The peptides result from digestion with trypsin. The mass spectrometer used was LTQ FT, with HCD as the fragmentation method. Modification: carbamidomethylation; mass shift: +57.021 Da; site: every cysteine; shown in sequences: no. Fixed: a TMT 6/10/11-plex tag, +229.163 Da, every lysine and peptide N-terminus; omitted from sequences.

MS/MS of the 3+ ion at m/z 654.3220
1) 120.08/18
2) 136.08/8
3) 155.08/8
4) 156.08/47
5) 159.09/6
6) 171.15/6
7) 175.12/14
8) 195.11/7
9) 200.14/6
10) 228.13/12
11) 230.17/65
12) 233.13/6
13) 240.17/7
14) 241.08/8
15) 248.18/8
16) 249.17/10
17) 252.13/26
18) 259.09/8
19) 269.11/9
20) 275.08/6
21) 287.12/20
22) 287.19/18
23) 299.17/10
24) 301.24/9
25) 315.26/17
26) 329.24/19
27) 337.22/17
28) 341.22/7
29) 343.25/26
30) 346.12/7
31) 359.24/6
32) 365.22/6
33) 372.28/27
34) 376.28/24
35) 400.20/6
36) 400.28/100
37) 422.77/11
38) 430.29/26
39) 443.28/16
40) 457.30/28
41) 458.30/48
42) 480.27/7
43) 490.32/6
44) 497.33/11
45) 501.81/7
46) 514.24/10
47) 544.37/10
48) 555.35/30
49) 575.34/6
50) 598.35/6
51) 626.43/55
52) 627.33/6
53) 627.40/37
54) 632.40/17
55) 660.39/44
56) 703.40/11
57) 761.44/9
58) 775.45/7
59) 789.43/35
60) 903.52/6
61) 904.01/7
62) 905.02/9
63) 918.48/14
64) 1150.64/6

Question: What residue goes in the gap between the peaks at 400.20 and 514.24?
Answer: Difference 114.04, in line with asparagine (N) (residue mass 114.04).

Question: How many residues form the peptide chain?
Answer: It has 15 residues.

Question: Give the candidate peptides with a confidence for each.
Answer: GLPYEEANCAINLMH
Certainty: 0.99

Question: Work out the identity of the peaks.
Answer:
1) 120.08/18 [n/a]
2) 136.08/8 [imm(Y)]
3) 155.08/8 [n/a]
4) 156.08/47 [y1]
5) 159.09/6 [n/a]
6) 171.15/6 [n/a]
7) 175.12/14 [n/a]
8) 195.11/7 [n/a]
9) 200.14/6 [n/a]
10) 228.13/12 [n/a]
11) 230.17/65 [cleaved tag]
12) 233.13/6 [n/a]
13) 240.17/7 [n/a]
14) 241.08/8 [n/a]
15) 248.18/8 [n/a]
16) 249.17/10 [n/a]
17) 252.13/26 [n/a]
18) 259.09/8 [n/a]
19) 269.11/9 [y2-H2O]
20) 275.08/6 [n/a]
21) 287.12/20 [y2]
22) 287.19/18 [b1]
23) 299.17/10 [int(AIN)]
24) 301.24/9 [n/a]
25) 315.26/17 [n/a]
26) 329.24/19 [n/a]
27) 337.22/17 [n/a]
28) 341.22/7 [int(INL)]
29) 343.25/26 [n/a]
30) 346.12/7 [int(ANC)]
31) 359.24/6 [n/a]
32) 365.22/6 [n/a]
33) 372.28/27 [a2]
34) 376.28/24 [n/a]
35) 400.20/6 [y3]
36) 400.28/100 [b2]
37) 422.77/11 [n/a]
38) 430.29/26 [n/a]
39) 443.28/16 [n/a]
40) 457.30/28 [n/a]
41) 458.30/48 [n/a]
42) 480.27/7 [n/a]
43) 490.32/6 [n/a]
44) 497.33/11 [b3]
45) 501.81/7 [n/a]
46) 514.24/10 [y4]
47) 544.37/10 [n/a]
48) 555.35/30 [n/a]
49) 575.34/6 [n/a]
50) 598.35/6 [n/a]
51) 626.43/55 [n/a]
52) 627.33/6 [y5]
53) 627.40/37 [n/a]
54) 632.40/17 [a4]
55) 660.39/44 [b4]
56) 703.40/11 [n/a]
57) 761.44/9 [a5]
58) 775.45/7 [n/a]
59) 789.43/35 [b5]
60) 903.52/6 [n/a]
61) 904.01/7 [n/a]
62) 905.02/9 [n/a]
63) 918.48/14 [b6]
64) 1150.64/6 [n/a]

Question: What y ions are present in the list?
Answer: y1, y2, y3, y4 and y5.

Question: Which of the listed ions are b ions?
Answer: b1, b2, b3, b4, b5 and b6.

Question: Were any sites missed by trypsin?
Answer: There are none.